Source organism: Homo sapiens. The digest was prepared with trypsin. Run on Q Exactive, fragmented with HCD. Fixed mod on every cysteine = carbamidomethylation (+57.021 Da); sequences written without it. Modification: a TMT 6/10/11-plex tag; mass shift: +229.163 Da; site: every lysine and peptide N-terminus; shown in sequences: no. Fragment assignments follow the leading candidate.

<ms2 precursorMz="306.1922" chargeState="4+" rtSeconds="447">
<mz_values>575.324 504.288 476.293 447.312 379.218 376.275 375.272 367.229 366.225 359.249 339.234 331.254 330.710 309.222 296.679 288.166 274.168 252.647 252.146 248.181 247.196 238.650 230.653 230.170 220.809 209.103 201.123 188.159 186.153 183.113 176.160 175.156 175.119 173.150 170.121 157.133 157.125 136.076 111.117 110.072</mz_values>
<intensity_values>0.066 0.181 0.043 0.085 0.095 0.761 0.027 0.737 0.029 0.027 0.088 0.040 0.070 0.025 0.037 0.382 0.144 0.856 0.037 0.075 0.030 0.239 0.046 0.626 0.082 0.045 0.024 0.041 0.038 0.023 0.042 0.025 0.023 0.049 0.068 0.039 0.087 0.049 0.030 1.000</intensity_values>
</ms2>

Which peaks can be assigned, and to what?
110.072 immonium H, 183.113 int(IS-H2O), 201.123 int(IS), 209.103 int(HA), 230.170 cleaved tag, 252.647 b2 2+, 288.166 b3 2+, 339.234 a1, 359.249 y1-NH3, 367.229 b1, 376.275 y1, 379.218 b5-H2O 2+, 447.312 y2, 476.293 a2, 504.288 b2, 575.324 b3

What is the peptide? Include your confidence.
HHAISAK
How sure: 95%

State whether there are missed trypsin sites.
None were missed.

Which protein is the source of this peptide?
Calnexin (CANX, P27824), residues 128 to 134.

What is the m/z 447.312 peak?
m/z: 447.312 | Ion: y2 | Description: the last 2 residues (AK), charge 1+